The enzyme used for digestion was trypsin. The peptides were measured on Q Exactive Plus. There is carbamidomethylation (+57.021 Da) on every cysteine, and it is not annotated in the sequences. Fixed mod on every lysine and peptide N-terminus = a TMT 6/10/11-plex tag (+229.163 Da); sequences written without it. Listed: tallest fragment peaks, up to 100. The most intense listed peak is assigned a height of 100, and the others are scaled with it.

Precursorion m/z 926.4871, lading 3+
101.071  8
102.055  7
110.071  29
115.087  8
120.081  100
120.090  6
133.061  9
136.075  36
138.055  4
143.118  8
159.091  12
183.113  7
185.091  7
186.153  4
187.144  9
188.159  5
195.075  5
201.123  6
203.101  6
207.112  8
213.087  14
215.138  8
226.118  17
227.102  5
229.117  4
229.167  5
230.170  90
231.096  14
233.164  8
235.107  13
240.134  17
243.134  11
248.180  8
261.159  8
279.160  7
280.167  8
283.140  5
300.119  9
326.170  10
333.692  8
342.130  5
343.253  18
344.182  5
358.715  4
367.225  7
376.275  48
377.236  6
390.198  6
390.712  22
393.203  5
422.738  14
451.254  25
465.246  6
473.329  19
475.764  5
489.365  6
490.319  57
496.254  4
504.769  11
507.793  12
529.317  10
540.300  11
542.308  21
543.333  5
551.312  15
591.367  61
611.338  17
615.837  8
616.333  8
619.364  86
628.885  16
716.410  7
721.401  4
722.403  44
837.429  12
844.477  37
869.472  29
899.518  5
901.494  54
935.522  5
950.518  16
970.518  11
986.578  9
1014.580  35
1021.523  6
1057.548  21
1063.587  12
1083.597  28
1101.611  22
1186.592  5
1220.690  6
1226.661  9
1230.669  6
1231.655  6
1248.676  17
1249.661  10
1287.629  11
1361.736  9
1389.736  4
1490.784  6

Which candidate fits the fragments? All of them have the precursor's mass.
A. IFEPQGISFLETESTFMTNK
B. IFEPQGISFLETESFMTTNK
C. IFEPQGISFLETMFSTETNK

IFEPQGISFLETESTFMTNK (A). The b and y ions that match come to 18 for A, 16 for B and 14 for C.

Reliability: 99%
Peaks accounted for:
376.275,y_1
591.367,y_3
722.403,y_4
869.472,y_5
970.518,y_6
1057.548,y_7
1186.592,y_8
1287.629,y_9
343.253,b_1
490.319,b_2
619.364,b_3
716.410,b_4
844.477,b_5
901.494,b_6
1014.580,b_7
1101.611,b_8
1248.676,b_9
1490.784,b_11
1083.597,b_8-H2O
1230.669,b_9-H2O
1231.655,b_9-NH3
986.578,a_7
1220.690,a_9
183.113,int IS-H2O
201.123,int IS
203.101,int ET-CO
207.112,int SF-CO
213.087,int ET-H2O
215.138,int LE-CO
226.118,int PQ
227.102,int EP
231.096,int ET
233.164,int FL-CO
235.107,int SF
243.134,int LE
261.159,int FL
283.140,int PQG
326.170,int LET-H2O
344.182,int LET
390.198,int FLE
101.071,immonium Q
102.055,immonium E
120.081,immonium F
230.170,whole tag